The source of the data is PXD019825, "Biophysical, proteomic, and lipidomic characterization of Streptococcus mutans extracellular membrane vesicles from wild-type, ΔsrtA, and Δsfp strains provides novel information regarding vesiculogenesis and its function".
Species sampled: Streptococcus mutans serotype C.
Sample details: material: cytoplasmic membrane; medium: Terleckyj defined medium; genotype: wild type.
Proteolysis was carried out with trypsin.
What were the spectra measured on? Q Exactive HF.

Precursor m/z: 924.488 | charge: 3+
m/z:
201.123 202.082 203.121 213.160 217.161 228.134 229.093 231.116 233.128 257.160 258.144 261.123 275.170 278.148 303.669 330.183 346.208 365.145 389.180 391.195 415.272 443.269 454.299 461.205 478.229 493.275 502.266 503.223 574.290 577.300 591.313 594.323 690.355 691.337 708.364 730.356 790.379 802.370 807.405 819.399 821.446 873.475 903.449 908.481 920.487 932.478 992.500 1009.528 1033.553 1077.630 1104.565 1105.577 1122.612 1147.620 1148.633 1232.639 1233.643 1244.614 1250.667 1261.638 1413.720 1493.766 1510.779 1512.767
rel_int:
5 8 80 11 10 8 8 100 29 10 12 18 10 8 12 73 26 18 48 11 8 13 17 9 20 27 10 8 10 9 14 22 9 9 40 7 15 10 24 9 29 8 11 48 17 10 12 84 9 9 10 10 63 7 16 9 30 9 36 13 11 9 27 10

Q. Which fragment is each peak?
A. {"275.17": "y2+", "346.21": "y3+", "493.28": "y4+", "594.32": "y5+", "708.36": "y6+", "821.45": "y7+", "908.48": "y8+", "1009.53": "y9+", "1122.61": "y10+", "1250.67": "y11+", "1413.72": "y12+", "1510.78": "y13+", "231.12": "b2+", "330.18": "b3+", "443.27": "b4+", "807.41": "b7+", "920.49": "b8+", "1147.62": "b10+", "257.16": "y2-H2O+", "258.14": "y2-NH3+", "577.30": "y5-NH3+", "690.36": "y6-H2O+", "691.34": "y6-NH3+", "992.50": "y9-NH3+", "1105.58": "y10-NH3+", "1233.64": "y11-NH3+", "1493.77": "y13-NH3+", "790.38": "b7-NH3+", "203.12": "a2+", "415.27": "a4+", "201.12": "int. IS", "202.08": "int. SN", "213.16": "int. VI", "228.13": "int. IN", "229.09": "int. NN", "233.13": "int. PY-CO", "261.12": "int. PY", "365.15": "int. SNY", "389.18": "int. PYQ", "391.20": "int. NYL", "478.23": "int. ISNY", "502.27": "int. PYQL", "503.22": "int. NPYQ"}

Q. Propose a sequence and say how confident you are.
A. {"MVVISNYLINNPYQLTSLNTFAQK": 0.99}

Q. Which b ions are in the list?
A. b2, b3, b4, b7, b8 and b10.

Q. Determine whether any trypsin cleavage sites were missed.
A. None.